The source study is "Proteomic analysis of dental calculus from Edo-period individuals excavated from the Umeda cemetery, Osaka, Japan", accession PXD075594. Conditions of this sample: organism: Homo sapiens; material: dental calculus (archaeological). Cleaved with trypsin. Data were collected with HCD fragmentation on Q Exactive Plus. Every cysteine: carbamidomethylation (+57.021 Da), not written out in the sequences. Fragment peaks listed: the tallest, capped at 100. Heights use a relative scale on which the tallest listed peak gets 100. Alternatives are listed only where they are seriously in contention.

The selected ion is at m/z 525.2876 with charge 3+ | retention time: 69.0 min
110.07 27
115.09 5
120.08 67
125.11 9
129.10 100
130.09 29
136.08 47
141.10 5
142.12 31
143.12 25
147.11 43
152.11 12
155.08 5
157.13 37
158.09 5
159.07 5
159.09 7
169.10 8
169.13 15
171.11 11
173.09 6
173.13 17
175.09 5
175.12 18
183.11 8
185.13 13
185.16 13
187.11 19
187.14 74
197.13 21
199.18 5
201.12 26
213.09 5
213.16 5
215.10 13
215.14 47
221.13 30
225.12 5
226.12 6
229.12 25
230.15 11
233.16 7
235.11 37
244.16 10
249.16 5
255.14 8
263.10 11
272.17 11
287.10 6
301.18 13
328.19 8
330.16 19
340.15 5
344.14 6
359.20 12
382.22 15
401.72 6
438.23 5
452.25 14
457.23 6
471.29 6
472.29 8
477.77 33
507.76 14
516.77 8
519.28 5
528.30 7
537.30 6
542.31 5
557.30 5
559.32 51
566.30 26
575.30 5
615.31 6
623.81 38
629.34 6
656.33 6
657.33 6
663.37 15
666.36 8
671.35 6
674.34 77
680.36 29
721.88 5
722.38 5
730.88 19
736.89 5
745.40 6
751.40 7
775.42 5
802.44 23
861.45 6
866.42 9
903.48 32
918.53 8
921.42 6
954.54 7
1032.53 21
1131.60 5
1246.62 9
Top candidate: LTIDVETKN(deam)SISPR (very high)
Modified residues: deamidation on N9; Molecular formula: C67H116N18O25; Theoretical neutral mass: 1572.8359 Da; Precursor mass error: +3.2 ppm; Matched intensity: 40%; Cleavages seen: 13 of 13; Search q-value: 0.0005; Precursor neutral mass: 1572.841 Da
Assignments: y6 = 674.34 | a2 = 187.14 | y5 = 559.32 | b2 = 215.14 | y11 2+ = 623.81 | y8 = 903.48 | y12 2+ = 680.36 | y10 2+ = 566.30 | y7 = 802.44 | b2-H2O = 197.13 | y9 = 1032.53 | y13 2+ = 730.88 | TID internal = 330.16 | y1 = 175.12 | y9-H2O 2+ = 507.76 | y8 2+ = 452.25 | y3 = 359.20 | y2 = 272.17 | y11 = 1246.62 | y4 = 472.29 | IDV internal = 328.19 | y2-NH3 = 255.14 | y9 2+ = 516.77 | IDVE internal = 457.23 | DVE internal = 344.14 | y7 2+ = 401.72 | b6 = 671.35 | y6-H2O = 656.33 | y10-H2O 2+ = 557.30 | b5 = 542.31 | y10 = 1131.60 | p-H2O 3+ = 519.28 | y1-NH3 = 158.09 | y13-H2O 2+ iso1 = 722.38 | y13-H2O 2+ = 721.88